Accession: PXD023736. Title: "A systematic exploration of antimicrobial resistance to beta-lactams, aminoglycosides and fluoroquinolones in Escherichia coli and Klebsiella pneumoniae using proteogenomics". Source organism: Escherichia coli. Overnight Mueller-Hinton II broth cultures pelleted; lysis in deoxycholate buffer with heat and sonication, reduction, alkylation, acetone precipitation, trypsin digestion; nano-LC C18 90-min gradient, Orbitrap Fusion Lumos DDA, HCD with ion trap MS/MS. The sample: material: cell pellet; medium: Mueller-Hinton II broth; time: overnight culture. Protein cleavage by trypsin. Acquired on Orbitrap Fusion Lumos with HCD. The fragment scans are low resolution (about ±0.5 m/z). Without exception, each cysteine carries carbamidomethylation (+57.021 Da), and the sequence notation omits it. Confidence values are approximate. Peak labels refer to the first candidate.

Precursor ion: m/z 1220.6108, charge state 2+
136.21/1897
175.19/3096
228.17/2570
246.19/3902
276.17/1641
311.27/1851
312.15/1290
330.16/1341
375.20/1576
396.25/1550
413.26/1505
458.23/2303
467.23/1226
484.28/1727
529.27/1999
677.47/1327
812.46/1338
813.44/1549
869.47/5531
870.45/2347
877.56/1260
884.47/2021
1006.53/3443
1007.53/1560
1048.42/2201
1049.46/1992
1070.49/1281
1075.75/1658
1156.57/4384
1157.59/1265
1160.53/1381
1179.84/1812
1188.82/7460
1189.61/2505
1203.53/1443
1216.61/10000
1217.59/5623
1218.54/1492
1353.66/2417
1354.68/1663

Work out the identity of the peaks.
175.19: y1
276.17: y2
413.26: y3
484.28: y4
869.47: y9
1006.53: y10
1216.61: y12
1353.66: y13
677.47: y13²⁺
877.56: y17²⁺
228.17: b2
375.20: b3
396.25: y3-NH3
467.23: y4-NH3
1070.49: b10-NH3
812.46: y8 or b8-NH3
870.45: y9+i
1007.53: y10+i
1217.59: y12+i
1354.68: y13+i

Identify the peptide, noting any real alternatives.
VQM[Oxidation]LAQAAEEHPLHGGTGIAHTR (0.99)

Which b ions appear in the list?
b2 and b3.

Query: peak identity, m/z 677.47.
m/z 677.47, ion y13²⁺, the last 13 residues (HPLHGGTGIAHTR), charge 2+.